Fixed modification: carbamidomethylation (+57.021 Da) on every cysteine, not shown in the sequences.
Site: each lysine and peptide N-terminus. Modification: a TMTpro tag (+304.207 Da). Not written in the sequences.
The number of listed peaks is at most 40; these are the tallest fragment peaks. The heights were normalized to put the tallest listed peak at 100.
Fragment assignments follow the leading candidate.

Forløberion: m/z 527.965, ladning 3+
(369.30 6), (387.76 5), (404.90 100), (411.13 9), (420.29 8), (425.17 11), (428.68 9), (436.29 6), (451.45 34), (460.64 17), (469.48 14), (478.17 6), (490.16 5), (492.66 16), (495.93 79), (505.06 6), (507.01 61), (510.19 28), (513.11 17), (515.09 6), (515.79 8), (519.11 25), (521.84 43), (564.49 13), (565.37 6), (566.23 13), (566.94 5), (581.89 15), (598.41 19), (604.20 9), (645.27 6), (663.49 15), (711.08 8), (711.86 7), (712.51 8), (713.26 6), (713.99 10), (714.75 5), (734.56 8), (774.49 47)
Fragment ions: y1 = 451.45, y2 = 598.41, y4(2+) = 404.90, y5(2+) = 469.48, y7(2+) = 581.89, b1 = 420.29, b3 = 645.27, b4 = 774.49, b4(2+) = 387.76, b5(2+) = 436.29, b7(2+) = 566.23
Sequence: DPQEPIM[Oxidation]K - 99%
Formula: C57[13C]14H118N12[15N]4O21S | Theoretical neutral mass: 1580.8729 Da | Share of listed intensity explained: 37% | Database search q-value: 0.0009 | Species: Homo sapiens | Precursor neutral mass: 1580.873 Da

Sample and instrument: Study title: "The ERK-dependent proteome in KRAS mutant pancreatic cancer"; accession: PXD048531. Taxon: Homo sapiens. The sample: material: cultured cells; health: pancreatic ductal adenocarcinoma (KRAS mutant); extract: total peptides (global proteome); multiplexed conditions: SCH772984 1 uM vs vehicle (DMSO), 1 h and 24 h; fraction: 15. Proteolytic enzyme: trypsin. Fragmentation was carried out by CID, with Orbitrap Fusion Lumos as the instrument. Fragments were measured at unit resolution, so match them within 0.5 m/z.